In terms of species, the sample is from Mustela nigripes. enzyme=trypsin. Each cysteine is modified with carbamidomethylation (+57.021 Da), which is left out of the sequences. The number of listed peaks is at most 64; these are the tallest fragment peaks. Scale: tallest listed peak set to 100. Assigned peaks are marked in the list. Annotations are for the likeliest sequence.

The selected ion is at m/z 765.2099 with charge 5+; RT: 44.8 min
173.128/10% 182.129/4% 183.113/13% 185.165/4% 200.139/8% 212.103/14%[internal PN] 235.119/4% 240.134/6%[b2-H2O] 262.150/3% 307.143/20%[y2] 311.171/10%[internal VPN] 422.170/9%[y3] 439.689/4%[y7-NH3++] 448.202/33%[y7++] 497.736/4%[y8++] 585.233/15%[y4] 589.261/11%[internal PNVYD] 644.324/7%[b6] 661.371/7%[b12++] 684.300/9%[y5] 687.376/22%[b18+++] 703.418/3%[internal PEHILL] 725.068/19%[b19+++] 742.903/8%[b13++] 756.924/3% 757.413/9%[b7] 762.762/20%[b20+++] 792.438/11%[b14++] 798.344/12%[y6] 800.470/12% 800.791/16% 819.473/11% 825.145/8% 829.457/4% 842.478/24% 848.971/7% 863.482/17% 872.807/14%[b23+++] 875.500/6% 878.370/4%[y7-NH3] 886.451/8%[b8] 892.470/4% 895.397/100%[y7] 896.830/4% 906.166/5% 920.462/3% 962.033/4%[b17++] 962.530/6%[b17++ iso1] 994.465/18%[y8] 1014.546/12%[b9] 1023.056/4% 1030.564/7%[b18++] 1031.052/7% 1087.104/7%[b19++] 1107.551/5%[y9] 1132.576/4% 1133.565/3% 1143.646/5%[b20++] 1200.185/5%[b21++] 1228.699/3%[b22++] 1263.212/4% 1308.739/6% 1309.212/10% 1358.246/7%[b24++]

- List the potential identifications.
  KESAEVIEKPPIYVLPEHILLGCVIVPNVYDCK (0.99)

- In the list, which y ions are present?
  y2, y3, y4, y5, y6, y7, y8 and y9.

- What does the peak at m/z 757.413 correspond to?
  The m/z 757.413 peak is b7, meaning the first 7 residues (KESAEVI), charge 1+.

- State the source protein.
  WAP domain-containing protein (M3Z1Q0, Mustela putorius), residues 8 to 40.

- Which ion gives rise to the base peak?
  Assignment for m/z 895.397: y7, i.e. the last 7 residues (PNVYDCK), charge 1+.